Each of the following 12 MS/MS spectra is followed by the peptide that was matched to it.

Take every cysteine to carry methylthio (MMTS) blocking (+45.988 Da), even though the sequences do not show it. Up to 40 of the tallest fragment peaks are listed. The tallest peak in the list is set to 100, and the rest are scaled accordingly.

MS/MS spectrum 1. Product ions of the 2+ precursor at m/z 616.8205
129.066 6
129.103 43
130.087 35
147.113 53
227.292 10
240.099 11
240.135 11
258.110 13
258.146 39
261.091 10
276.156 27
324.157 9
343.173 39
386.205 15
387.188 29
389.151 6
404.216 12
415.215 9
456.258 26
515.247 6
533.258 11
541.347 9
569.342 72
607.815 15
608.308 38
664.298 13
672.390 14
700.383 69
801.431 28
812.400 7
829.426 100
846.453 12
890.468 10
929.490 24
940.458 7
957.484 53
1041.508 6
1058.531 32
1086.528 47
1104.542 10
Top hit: RADIIMEQEK, probability 0.99
Annotated peaks: 829.426 is b7+; 569.342 is b5+; 700.383 is b6+; 957.484 is b8+; 147.113 is y1+; 1086.528 is b9+; 129.103 is y1-H2O+; 258.146 is y2-H2O+; 343.173 is b3+; 608.308 is prec-NH3++; 130.087 is y1-NH3+; 1058.531 is a9+; 387.188 is y3-NH3+; 801.431 is a7+; 276.156 is y2+; 456.258 is b4+; 929.490 is a8+; 607.815 is prec-H2O++; 386.205 is y3-H2O+; 672.390 is a6+; 664.298 is y5+; 258.110 is internal EQ; 404.216 is y3+; 533.258 is y4+; 240.099 is internal EQ-H2O; 890.468 is y7+; 261.091 is internal ME; 541.347 is a5+; 415.215 is b7++; 812.400 is b7-NH3+; 940.458 is b8-NH3+; 515.247 is y4-H2O+; 389.151 is internal MEQ

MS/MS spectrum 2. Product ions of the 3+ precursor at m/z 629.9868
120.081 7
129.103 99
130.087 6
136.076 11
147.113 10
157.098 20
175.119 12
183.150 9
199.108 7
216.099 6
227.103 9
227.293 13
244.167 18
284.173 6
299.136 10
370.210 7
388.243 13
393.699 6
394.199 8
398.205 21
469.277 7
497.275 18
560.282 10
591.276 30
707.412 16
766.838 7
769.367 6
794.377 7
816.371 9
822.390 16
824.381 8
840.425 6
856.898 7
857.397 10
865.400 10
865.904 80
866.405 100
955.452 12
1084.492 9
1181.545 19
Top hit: VPSNVPLPEDDAEQLHK, probability 0.99
Annotated peaks: 129.103 is y1-H2O+; 591.276 is y10++; 398.205 is b4+; 1181.545 is y10+; 497.275 is b5+; 707.412 is b7+; 955.452 is y8+; 147.113 is y1+; 299.136 is internal PSN; 1084.492 is y9+; 370.210 is a4+; 469.277 is a5+; 130.087 is y1-NH3+; 840.425 is y7+; 284.173 is y2+

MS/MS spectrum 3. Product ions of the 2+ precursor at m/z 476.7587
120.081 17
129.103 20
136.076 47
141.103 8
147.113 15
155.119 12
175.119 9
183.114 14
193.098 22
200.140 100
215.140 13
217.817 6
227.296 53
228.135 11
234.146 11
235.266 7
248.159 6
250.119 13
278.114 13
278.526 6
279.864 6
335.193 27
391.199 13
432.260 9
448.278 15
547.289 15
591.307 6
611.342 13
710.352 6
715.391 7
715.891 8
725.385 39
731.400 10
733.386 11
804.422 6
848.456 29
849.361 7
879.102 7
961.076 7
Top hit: NINYITSK, probability 0.99
Annotated peaks: 200.140 is a2+; 136.076 is Y immonium; 725.385 is y6+; 335.193 is y3+; 129.103 is y1-H2O+; 147.113 is y1+; 448.278 is y4+; 611.342 is y5+; 250.119 is internal NY-CO; 391.199 is internal INY; 215.140 is internal IT; 278.114 is internal NY; 228.135 is b2+; 234.146 is y2+

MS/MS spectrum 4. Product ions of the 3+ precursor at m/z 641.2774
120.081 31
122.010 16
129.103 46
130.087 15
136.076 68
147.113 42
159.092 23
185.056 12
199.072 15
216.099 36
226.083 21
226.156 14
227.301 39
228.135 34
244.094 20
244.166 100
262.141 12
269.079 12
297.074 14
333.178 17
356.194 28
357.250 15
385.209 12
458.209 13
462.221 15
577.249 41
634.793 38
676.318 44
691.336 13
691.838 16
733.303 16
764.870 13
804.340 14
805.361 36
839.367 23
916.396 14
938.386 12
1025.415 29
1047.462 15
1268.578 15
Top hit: VQQLCDAANQEVDEADK, probability 0.99
Annotated peaks: 129.103 is y1-H2O+; 676.318 is y6+; 147.113 is y1+; 577.249 is y5+; 805.361 is y7+; 228.135 is b2+; 356.194 is b3+; 333.178 is y3+; 733.303 is b6+; 130.087 is y1-NH3+; 462.221 is y4+; 1047.462 is y9+; 916.396 is y8-NH3+; 804.340 is b7+; 458.209 is y8-H2O++; 262.141 is y2+

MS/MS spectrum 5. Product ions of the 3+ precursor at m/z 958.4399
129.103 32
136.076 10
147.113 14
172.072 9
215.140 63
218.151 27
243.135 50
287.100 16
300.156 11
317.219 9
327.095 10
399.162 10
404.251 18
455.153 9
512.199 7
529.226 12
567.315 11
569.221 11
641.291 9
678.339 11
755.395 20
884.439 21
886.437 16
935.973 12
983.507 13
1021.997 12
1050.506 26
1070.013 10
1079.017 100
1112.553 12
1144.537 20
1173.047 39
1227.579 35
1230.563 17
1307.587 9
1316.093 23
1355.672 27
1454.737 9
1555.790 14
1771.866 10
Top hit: LEGNDGMGGGDVSETVKDEVESTYSVAK, probability 0.99
Annotated peaks: 1079.017 is y21++; 215.140 is a2+; 243.135 is b2+; 1173.047 is y23++; 1227.579 is y11+; 129.103 is y1-H2O+; 1355.672 is y12+; 218.151 is y2+; 1050.506 is y20++; 1316.093 is y26++; 884.439 is y8+; 1144.537 is y22++; 755.395 is y7+; 404.251 is y4+; 1230.563 is y24++; 287.100 is internal GND; 886.437 is y16++; 147.113 is y1+; 1555.790 is y14+; 983.507 is y9+; 1112.553 is y10+; 1021.997 is y19++; 529.226 is b5+; 935.973 is y17++; 567.315 is y5+; 569.221 is b6-NH3+; 300.156 is b3+; 678.339 is y12++; 136.076 is Y immonium; 1771.866 is y16+; 1070.013 is y21-H2O++; 1307.587 is y26-NH3++; 317.219 is y3+; 172.072 is internal GN; 1454.737 is y13+; 512.199 is b5-NH3+

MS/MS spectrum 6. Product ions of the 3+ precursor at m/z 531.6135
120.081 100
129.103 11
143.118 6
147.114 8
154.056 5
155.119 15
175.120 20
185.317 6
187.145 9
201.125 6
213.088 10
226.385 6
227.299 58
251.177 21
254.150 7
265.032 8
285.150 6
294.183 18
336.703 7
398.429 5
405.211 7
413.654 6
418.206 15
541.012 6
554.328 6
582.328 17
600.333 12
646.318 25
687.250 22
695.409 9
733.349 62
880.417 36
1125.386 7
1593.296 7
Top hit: LGTLASGIFSDIQDR, probability 0.90
Annotated peaks: 120.081 is F immonium; 733.349 is y6+; 880.417 is y7+; 646.318 is y5+; 175.120 is y1+; 582.328 is b7-H2O+; 418.206 is y3+; 600.333 is b7+; 695.409 is b8-H2O+; 254.150 is b3-H2O+; 405.211 is internal SGIF; 143.118 is a2+

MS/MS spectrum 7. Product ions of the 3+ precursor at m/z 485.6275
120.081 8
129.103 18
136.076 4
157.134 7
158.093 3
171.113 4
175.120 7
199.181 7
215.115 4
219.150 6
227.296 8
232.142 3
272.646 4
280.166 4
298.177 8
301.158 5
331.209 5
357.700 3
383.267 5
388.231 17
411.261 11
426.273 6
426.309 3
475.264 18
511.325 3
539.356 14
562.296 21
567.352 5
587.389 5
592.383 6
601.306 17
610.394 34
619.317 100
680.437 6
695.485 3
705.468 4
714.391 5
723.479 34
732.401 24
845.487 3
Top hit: AIKPTVLIGSSGVGR, probability 0.99
Annotated peaks: 619.317 is y7+; 723.479 is b7+; 610.394 is b6+; 732.401 is y8+; 562.296 is y6+; 475.264 is y5+; 601.306 is y7-H2O+; 388.231 is y4+; 411.261 is internal PTVL; 298.177 is internal PTV; 157.134 is a2+; 175.120 is y1+; 426.273 is internal KPTV; 592.383 is b6-H2O+; 714.391 is y8-H2O+; 331.209 is y3+; 301.158 is y7-H2O++; 383.267 is internal VLIG; 215.115 is y2-NH3+; 171.113 is internal IG; 280.166 is internal PTV-H2O; 272.646 is y6-H2O++; 705.468 is b7-H2O+; 511.325 is b5+; 158.093 is y1-NH3+; 232.142 is y2+; 357.700 is y8-H2O++; 695.485 is a7+; 845.487 is y9+

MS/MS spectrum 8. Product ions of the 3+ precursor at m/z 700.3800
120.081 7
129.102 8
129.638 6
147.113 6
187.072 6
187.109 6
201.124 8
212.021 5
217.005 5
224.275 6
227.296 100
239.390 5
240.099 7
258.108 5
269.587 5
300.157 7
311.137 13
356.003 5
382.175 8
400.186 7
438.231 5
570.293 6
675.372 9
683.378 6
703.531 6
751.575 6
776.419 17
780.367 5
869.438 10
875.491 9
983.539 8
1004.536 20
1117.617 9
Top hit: EQAAIGLGELIEVTSEQALK, probability 0.99
Annotated peaks: 1004.536 is y9+; 776.419 is y7+; 311.137 is b3-H2O+; 869.438 is b9+; 675.372 is y6+; 875.491 is y8+; 1117.617 is y10+; 382.175 is b4-H2O+; 129.102 is y1-H2O+; 240.099 is b2-H2O+; 300.157 is internal LGE; 400.186 is b4+; 683.378 is b7+; 570.293 is b6+; 147.113 is y1+; 258.108 is b2+

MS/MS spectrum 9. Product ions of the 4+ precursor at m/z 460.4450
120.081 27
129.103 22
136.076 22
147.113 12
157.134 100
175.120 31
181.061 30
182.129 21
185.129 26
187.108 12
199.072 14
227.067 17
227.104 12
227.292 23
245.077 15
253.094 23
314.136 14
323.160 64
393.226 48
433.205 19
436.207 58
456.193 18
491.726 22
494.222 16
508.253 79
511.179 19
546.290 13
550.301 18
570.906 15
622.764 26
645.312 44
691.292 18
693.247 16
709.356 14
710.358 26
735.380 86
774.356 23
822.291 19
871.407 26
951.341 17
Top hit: QDDVHDEEPEHDAFR, probability 0.99
Annotated peaks: 508.253 is y4+; 323.160 is y5++; 436.207 is y7++; 393.226 is y3+; 645.312 is y5+; 175.120 is y1+; 120.081 is F immonium; 622.764 is y10++; 871.407 is y7+; 774.356 is y6+; 253.094 is internal HD; 491.726 is y8-H2O++; 822.291 is b7-NH3+; 511.179 is internal HDEE; 691.292 is y11++; 456.193 is prec-NH3++++; 951.341 is b8-NH3+; 227.067 is b2-NH3+; 693.247 is b6-NH3+; 494.222 is y12+++; 245.077 is internal DE; 570.906 is y14+++; 227.104 is internal EP

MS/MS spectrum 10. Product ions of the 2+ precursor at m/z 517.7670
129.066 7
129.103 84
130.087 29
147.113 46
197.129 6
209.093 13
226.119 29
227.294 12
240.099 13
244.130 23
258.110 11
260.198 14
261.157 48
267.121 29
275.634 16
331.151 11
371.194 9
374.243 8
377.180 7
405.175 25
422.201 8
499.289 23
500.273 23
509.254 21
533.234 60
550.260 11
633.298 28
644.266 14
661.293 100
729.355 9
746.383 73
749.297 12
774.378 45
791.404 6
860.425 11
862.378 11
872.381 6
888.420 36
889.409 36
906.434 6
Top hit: RCVQQINK, probability 0.99
Annotated peaks: 661.293 is b5+; 129.103 is y1-H2O+; 746.383 is a6+; 533.234 is b4+; 261.157 is y2+; 147.113 is y1+; 774.378 is b6+; 888.420 is b7+; 267.121 is b4++; 130.087 is y1-NH3+; 633.298 is a5+; 405.175 is b3+; 244.130 is y2-NH3+; 509.254 is prec-NH3++; 644.266 is b5-NH3+; 331.151 is b5++; 860.425 is a7+; 374.243 is y3+; 377.180 is a3+

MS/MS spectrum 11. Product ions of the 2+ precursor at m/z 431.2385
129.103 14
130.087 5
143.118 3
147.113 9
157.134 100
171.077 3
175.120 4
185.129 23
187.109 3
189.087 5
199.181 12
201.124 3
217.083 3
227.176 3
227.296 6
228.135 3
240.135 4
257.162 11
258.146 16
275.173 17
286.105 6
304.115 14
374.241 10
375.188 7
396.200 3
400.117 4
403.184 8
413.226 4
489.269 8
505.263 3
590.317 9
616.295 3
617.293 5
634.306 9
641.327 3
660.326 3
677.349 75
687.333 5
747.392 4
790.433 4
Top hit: ALSTDVQK, probability 0.99
Annotated peaks: 157.134 is a2+; 677.349 is y6+; 185.129 is b2+; 275.173 is y2+; 258.146 is y2-NH3+; 304.115 is internal STD; 129.103 is y1-H2O+; 257.162 is y2-H2O+; 374.241 is y3+; 590.317 is y5+; 147.113 is y1+; 403.184 is internal STDV; 489.269 is y4+; 286.105 is internal STD-H2O; 189.087 is internal ST; 130.087 is y1-NH3+; 790.433 is y7+; 228.135 is internal VQ; 217.083 is internal TD; 660.326 is y6-NH3+; 201.124 is internal LS; 171.077 is internal ST-H2O

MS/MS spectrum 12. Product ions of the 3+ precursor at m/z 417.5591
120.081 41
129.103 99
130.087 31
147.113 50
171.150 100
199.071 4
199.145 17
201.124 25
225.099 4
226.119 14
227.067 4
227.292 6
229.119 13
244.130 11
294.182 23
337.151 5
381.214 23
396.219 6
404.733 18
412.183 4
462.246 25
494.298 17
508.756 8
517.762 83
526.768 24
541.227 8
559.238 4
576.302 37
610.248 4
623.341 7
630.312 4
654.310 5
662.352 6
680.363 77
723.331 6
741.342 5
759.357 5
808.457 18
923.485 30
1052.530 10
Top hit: VVEDKGELSFK, probability 0.99
Annotated peaks: 171.150 is a2+; 129.103 is y1-H2O+; 517.762 is y9-H2O++; 680.363 is y6+; 147.113 is y1+; 120.081 is F immonium; 576.302 is y10++; 130.087 is y1-NH3+; 923.485 is y8+; 462.246 is y8++; 201.124 is internal LS; 526.768 is y9++; 381.214 is y3+; 294.182 is y2+; 404.733 is y7++; 808.457 is y7+; 199.145 is b2+; 494.298 is y4+; 229.119 is internal VE; 244.130 is internal DK; 1052.530 is y9+; 623.341 is y5+; 396.219 is y7-NH3++; 662.352 is y6-H2O+

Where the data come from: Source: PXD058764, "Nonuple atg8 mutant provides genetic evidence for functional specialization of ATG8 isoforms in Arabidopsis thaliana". Source organism: Arabidopsis thaliana. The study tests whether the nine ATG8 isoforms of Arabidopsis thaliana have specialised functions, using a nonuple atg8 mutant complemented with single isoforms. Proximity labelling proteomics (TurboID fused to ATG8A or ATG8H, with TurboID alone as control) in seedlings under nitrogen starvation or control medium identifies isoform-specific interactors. Recorded for this sample: strain: Col-0; material: seedlings, 7-day-old; extract: streptavidin pull-down of biotinylated proteins, on-bead trypsin digest. The protein sample was treated with trypsin for digestion. Note that the data were acquired on Orbitrap Exploris 480 with HCD fragmentation.